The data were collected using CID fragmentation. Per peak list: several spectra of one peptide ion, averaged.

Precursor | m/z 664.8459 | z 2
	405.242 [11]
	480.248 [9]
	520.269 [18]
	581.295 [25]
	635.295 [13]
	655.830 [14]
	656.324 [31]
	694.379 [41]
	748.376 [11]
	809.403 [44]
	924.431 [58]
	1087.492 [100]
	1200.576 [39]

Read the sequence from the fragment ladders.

The precursor appears at m/z 664.8459 with charge 2+; its neutral mass is 1327.677 Da.

The y series is read from the C-terminus and starts from water plus a proton (19.018):
y ion 480.248: +461.230 = a gap of unknown composition
y ion 581.295: +101.047 = T
y ion 694.379: +113.084 = L/I
y ion 809.403: +115.024 = D
y ion 924.431: +115.028 = D
y ion 1087.492: +163.061 = Y
y ion 1200.576: +113.084 = L/I
Final y -> MH+: 128.11 = K

b ladder (N-terminus first), start = proton (1.007):
b ion 405.242: +404.235 = a gap of unknown composition
b ion 520.269: +115.027 = D
b ion 635.295: +115.026 = D
b ion 748.376: +113.081 = L/I

Together the steps give KLYDDLT{461.230}, with each open stretch written as its mass. Leu and Ile weigh the same, so both are written L.

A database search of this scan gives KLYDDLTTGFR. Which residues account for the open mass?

461.230 = TGFR (calculated 461.239)
Calculated mass 1327.677 Da; observed 1327.677 Da.

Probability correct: 0.99
Ions assigned:
- b3, 405.242
- y4, 480.248
- b4, 520.269
- y5, 581.295
- b5, 635.295
- precursor-18^2+, 655.830
- precursor-17^2+, 656.324
- y6, 694.379
- b6, 748.376
- y7, 809.403
- y8, 924.431
- y9, 1087.492
- y10, 1200.576